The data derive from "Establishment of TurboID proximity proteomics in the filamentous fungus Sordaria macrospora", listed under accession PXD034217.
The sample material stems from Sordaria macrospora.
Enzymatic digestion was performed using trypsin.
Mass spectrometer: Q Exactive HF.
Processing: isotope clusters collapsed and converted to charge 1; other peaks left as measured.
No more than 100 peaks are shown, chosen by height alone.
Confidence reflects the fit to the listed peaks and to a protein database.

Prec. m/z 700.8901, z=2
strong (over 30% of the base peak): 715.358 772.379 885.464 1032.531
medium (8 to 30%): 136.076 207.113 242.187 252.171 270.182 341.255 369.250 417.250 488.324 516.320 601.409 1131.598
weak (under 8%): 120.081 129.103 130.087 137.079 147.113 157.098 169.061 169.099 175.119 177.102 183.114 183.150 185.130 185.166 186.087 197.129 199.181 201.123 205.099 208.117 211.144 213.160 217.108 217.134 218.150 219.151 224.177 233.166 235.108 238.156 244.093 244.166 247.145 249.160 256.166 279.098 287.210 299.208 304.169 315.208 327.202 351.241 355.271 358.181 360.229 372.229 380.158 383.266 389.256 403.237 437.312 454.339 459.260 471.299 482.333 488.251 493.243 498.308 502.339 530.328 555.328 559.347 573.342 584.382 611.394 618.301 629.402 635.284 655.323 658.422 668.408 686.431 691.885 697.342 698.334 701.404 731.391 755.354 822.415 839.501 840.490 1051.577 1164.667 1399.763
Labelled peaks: 120.081 -> immonium F | 129.103 -> a1 | 157.098 -> b1 | 175.119 -> y1 | 185.166 -> IV-CO internal | 213.160 -> IV internal | 219.151 -> VF-CO internal | 242.187 -> a2 | 247.145 -> VF internal | 252.171 -> b2-H2O | 270.182 -> b2 | 341.255 -> a3 | 351.241 -> b3-H2O | 358.181 -> y7++ | 360.229 -> IVF internal | 369.250 -> b3 | 417.250 -> VFIG internal | 488.324 -> a4 | 498.308 -> b4-H2O | 516.320 -> b4 | 601.409 -> a5 | 611.394 -> b5-H2O | 618.301 -> y6 | 629.402 -> b5 | 668.408 -> b6-H2O | 686.431 -> b6 | 691.885 -> prec-H2O++ | 697.342 -> y7-H2O | 698.334 -> y7-NH3 | 715.358 -> y7 | 755.354 -> y8-NH3 | 772.379 -> y8 | 885.464 -> y9 | 1032.531 -> y10 | 1131.598 -> y11
Match: (+27.99)-KIVFIGPPGSAMR (low, 45%) or K(+27.99)IVFIGPPGSAMR (low, 40%) or something unlisted (very low, 15%)
The fragments leave the site open.
Organism: Sordaria macrospora